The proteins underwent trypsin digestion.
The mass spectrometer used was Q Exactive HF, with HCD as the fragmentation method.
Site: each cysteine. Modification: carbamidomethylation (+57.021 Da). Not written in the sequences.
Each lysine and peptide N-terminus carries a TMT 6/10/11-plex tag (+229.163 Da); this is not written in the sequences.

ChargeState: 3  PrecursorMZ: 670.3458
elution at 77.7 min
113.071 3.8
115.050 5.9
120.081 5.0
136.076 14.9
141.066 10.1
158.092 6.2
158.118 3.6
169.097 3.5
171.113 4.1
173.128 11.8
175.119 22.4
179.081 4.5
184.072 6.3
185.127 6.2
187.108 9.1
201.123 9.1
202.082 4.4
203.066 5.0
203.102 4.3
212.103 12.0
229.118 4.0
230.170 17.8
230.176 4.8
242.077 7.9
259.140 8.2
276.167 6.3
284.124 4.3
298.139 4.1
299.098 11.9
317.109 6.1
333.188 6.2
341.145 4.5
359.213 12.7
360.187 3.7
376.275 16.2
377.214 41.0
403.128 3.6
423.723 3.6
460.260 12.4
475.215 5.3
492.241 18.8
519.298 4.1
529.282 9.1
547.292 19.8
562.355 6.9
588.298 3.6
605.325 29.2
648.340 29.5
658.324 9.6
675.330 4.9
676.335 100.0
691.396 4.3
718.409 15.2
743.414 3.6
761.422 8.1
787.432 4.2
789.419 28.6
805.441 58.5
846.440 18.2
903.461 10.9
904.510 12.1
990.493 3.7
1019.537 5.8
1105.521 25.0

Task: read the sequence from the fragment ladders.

The precursor at m/z 670.3458, charge 3+, has a neutral mass of 2008.016 Da.

Take water plus a proton (19.018) as the start and read the y series from the C-terminus:
y1 175.119: +156.101 = R
y2 276.167: +101.048 = T
y3 377.214: +101.047 = T
y4 492.241: +115.027 = D
y5 605.325: +113.084 = L/I
y6 718.409: +113.084 = L/I
y7 805.441: +87.032 = S
y8 904.510: +99.069 = V
y9 1019.537: +115.027 = D
Difference between MH+ and the last y ion: 989.49 = an unassigned stretch

Reading the b ions from the N-terminus, with a proton (1.007) as the start:
b1 359.213: +358.206 = E with the terminal +229.16
b2 460.260: +101.047 = T
b3 547.292: +87.032 = S
b4 676.335: +129.043 = E
b5 789.419: +113.084 = L/I
b6 846.440: +57.021 = G
b7 903.461: +57.021 = G
b8 990.493: +87.032 = S
b9 1105.521: +115.028 = D

The peptide matched here is ETSELGGSDVSILDTTR; its mass is calculated as 2008.016 Da. The mass differences alone cannot distinguish L from I.

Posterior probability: 99%
Fragment matches:
676.335  b4
805.441  y7
377.214  y3
648.340  a4
605.325  y5
789.419  b5
1105.521  b9
175.119  y1
547.292  b3
492.241  y4
846.440  b6
230.170  cleaved tag
718.409  y6
359.213  b1
460.260  b2
904.510  y8
173.128  int SI-CO
903.461  b7
658.324  b4-H2O
529.282  b3-H2O
187.108  int VS
201.123  int SI
259.140  y2-NH3
761.422  a5
276.167  y2
184.072  int GGS-H2O
158.092  y1-NH3
317.109  int GGSD
115.050  int GG
1019.537  y9
475.215  y4-NH3
203.066  int SD
202.082  int GGS
203.102  int TT
787.432  y7-H2O
519.298  a3
171.113  int LG
229.118  int LD
990.493  b8
360.187  y3-NH3
588.298  y5-NH3
169.097  int VS-H2O